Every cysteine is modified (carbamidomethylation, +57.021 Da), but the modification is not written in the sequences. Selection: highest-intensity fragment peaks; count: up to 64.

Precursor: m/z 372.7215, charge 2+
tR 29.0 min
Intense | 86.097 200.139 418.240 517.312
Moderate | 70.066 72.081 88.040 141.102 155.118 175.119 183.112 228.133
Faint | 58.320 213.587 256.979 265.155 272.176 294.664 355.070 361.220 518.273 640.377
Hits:
1. NLVGSVR - 98%
Elemental formula: C31H57N11O10 | Monoisotopic mass: 743.4290 Da | Error: -0.7 ppm | Explained intensity: 77% | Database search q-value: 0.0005 | Measured neutral mass: 743.428 Da | Residues the ladder does not order: N1-L2, S5-V6
Peaks accounted for: 175.119 y1 | 361.220 y3 | 418.240 y4 | 517.312 y5 | 228.133 b2 | 200.139 a2 | 72.081 imm. V | 86.097 imm. L/I

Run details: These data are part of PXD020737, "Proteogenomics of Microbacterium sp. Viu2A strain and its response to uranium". Species: Microbacterium sp. Recorded for this sample: strain: Viu2A. The peptides come from proteins digested with trypsin. These spectra were measured on Q Exactive HF.